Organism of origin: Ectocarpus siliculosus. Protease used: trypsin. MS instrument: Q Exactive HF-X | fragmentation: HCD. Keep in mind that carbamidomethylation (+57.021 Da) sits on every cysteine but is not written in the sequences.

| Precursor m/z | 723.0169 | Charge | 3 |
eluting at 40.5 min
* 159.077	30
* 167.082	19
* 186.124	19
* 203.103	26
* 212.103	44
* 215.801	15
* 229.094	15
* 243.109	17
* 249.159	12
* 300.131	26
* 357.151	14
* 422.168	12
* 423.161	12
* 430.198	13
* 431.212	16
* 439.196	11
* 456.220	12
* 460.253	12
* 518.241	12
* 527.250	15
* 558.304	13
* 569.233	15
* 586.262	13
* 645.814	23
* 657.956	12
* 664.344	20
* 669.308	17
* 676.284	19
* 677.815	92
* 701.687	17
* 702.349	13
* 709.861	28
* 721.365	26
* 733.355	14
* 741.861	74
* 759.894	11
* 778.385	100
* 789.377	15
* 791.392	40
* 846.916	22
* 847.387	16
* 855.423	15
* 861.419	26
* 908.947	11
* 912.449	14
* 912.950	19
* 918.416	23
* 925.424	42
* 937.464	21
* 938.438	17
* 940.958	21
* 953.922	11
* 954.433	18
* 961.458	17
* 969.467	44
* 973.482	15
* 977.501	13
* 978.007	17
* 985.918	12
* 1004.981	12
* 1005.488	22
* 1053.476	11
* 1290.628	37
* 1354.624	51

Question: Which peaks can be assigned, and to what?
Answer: y2 at 203.103; y4 at 460.253; y6 at 664.344; y7 at 721.365; y8 at 778.385; y9 at 925.424; y10 at 1053.476; y10 2+ at 527.250; y13 at 1354.624; y13 2+ at 677.815; y14 2+ at 741.861; y15 2+ at 791.392; y16 2+ at 855.423; y17 2+ at 912.449; y18 2+ at 940.958; y19 2+ at 969.467; y20 2+ at 1004.981; b2 at 159.077; b7 at 586.262; y9-CH4SO at 861.419; y10-H2O 2+ at 518.241; y13-CH4SO at 1290.628; y13-CH4SO 2+ at 645.814; y13-NH3 2+ at 669.308; y14-CH4SO 2+ at 709.861; y14-NH3 2+ at 733.355; y16-NH3 2+ at 846.916; y19-CH4SO 2+ at 937.464; b3-H2O at 212.103; b7-NH3 at 569.233; prec-CH4SO 3+ at 701.687; GGN internal at 229.094; NQ internal at 243.109; GNQ internal at 300.131; GGNQ internal at 357.151; y17 2+ isotope at 912.950; y20 2+ isotope at 1005.488

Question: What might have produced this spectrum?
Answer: ASAGGNQVKPGFQM[Oxidation]GGGFRTPS
Chance of being right: 0.99